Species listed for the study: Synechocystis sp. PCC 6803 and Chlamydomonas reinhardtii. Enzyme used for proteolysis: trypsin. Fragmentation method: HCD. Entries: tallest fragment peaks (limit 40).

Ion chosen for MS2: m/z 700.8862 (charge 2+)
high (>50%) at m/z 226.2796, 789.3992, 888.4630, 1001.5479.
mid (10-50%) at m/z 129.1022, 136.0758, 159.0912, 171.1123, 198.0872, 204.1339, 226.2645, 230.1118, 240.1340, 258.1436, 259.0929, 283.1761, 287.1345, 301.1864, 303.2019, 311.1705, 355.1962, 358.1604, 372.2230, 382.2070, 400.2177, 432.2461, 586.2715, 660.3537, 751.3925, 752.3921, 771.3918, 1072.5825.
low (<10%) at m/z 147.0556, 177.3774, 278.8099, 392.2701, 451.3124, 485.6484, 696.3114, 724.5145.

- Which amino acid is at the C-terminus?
  Lysine (K)

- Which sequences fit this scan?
  LGSAALVEEVEVGK
Confidence: confident

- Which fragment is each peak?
  y1-H2O	129.1022
b2	171.1123
y2	204.1339
internal SAA	230.1118
b3-H2O	240.1340
b3	258.1436
internal EE	259.0929
internal GSAA	287.1345
y3	303.2019
b4-H2O	311.1705
internal VEE	358.1604
a5	372.2230
b5-H2O	382.2070
b5	400.2177
y4	432.2461
y6	660.3537
y7-H2O	771.3918
y7	789.3992
y8	888.4630
y9	1001.5479
y10	1072.5825

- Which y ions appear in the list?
  y2, y3, y4, y6, y7, y8, y9 and y10.

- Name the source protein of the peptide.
  T-complex protein 1 subunit delta (CHLRE_05g234639v5, A0A2K3DSK9, Chlamydomonas reinhardtii), residues 344 to 357.